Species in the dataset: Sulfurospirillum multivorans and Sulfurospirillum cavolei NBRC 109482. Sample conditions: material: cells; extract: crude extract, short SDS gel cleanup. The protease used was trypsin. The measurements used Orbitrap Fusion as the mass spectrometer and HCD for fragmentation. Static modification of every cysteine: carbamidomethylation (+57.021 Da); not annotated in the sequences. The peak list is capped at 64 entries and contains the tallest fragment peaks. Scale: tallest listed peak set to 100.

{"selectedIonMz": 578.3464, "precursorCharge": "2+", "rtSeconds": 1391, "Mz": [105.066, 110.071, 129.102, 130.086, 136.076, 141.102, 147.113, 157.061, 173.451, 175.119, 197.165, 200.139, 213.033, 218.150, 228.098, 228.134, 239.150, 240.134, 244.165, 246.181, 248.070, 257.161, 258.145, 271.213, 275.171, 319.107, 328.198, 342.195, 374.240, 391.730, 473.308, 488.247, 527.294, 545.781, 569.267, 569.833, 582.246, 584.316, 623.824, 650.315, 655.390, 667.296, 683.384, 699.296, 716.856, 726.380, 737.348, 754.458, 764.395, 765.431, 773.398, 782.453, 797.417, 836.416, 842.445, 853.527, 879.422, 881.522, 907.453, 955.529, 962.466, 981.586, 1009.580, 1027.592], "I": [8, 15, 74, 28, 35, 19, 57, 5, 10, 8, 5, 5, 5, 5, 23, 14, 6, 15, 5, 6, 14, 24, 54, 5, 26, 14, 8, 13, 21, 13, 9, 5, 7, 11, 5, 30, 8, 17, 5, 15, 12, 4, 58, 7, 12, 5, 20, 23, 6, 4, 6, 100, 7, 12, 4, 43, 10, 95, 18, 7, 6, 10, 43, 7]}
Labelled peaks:
- y1, 147.113
- y2, 275.171
- y3, 374.240
- y4, 473.308
- b4, 527.294
- b5, 584.316
- b6, 683.384
- b6 2+, 342.195
- b7, 782.453
- b7 2+, 391.730
- b8, 881.522
- b9, 1009.580
- y1-H2O, 129.102
- y1-NH3, 130.086
- y2-H2O, 257.161
- y2-NH3, 258.145
- b7-NH3, 765.431
- a6, 655.390
- a7, 754.458
- a8, 853.527
- a9, 981.586
- precursor-NH3 2+, 569.833
- int(VQ-CO), 200.139
- int(VQ), 228.134
Match: REIQGVVVQK
Posterior probability: 0.99
PTMs: none
Calculated mass: 1154.6772 Da
Matched intensity: 67%
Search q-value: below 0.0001
Protein: Small ribosomal subunit protein uS17 (rpsQ, A0AA86ANH1)
Taxon: Sulfurospirillum multivorans